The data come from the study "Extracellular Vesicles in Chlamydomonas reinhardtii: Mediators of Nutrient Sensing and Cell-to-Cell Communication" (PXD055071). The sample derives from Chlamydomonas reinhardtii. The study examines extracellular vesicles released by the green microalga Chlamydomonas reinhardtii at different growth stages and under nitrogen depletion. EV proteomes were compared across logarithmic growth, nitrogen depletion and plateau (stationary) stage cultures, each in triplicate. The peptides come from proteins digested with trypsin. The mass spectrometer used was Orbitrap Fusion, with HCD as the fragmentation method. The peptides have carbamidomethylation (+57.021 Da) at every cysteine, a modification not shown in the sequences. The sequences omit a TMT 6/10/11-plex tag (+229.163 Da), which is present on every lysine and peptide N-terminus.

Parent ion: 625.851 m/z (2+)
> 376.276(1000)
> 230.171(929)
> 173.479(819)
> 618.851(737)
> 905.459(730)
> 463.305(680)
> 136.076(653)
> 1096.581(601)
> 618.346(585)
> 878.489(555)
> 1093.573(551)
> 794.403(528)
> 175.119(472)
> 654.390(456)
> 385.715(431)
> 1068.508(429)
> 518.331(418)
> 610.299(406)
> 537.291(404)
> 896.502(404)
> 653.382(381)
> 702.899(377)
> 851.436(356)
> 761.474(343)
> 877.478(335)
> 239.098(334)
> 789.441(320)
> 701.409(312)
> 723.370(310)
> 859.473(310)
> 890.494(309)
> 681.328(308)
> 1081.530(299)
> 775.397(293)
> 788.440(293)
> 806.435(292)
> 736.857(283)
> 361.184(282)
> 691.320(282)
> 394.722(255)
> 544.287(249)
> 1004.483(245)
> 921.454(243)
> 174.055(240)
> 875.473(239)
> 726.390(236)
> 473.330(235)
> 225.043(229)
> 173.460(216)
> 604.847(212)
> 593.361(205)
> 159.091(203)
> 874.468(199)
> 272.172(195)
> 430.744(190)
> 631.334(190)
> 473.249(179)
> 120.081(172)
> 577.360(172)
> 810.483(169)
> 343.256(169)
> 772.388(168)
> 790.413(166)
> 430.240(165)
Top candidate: FVTLAEGER (90%)
Modifications: only the fixed ones; Molecular formula: C53[13C]4H92N13[15N]O17; Bonds covered: 6 of 8; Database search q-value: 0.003; Protein: Cilia- and flagella-associated protein 206 (CHLRE_04g230340v5, A0A2K3DUY6); Residues: 156-164; Measured neutral mass: 1249.687 Da
What each peak is: 120.081 immonium F, 175.119 y(1)+, 230.171 tag ion, 361.184 y(3)+, 577.360 b(3)+, 761.474 b(5)+, 775.397 y(7)+, 874.468 y(8)+